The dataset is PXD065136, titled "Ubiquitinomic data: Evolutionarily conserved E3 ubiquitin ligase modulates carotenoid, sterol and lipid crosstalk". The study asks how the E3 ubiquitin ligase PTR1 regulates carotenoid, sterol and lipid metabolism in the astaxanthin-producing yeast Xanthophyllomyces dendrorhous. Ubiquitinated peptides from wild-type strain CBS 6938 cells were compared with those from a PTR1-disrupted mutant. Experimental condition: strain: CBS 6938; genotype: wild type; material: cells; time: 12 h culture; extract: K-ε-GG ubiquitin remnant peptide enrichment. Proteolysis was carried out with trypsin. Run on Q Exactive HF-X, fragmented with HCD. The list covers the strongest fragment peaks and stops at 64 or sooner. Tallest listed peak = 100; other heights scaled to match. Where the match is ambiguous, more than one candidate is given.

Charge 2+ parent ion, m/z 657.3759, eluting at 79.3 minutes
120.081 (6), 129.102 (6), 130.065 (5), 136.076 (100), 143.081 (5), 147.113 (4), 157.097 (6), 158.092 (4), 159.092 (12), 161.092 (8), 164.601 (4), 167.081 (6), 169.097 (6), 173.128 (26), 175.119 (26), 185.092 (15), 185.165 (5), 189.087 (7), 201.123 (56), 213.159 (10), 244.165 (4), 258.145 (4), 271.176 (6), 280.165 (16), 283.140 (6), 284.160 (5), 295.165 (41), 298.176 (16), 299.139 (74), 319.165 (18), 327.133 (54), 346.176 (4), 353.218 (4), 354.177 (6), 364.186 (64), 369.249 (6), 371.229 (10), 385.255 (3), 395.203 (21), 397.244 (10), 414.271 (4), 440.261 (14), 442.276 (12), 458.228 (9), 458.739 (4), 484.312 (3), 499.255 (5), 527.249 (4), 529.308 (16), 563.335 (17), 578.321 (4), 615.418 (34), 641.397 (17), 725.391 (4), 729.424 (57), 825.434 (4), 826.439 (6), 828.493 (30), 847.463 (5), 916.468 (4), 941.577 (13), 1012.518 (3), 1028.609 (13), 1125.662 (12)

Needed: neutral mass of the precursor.
1312.737 Da; that is (m/z − 1.00728) times 2.

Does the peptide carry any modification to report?
No, none to report.

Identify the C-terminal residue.
Arginine, R.

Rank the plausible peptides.
TSPSLVSLSGPLR (high, 99%)

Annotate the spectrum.
175.12	y(1)
385.26	y(3)
442.28	y(4)
529.31	y(5)
729.42	y(7)
828.49	y(8)
941.58	y(9)
1028.61	y(10)
1125.66	y(11)
563.34	y(11)²⁺
189.09	b(2)
158.09	y(1)-NH3
271.18	y(2)-NH3
161.09	a(2)
258.15	a(3)
280.17	internal PSL-H2O
298.18	internal PSL
397.24	internal PSLV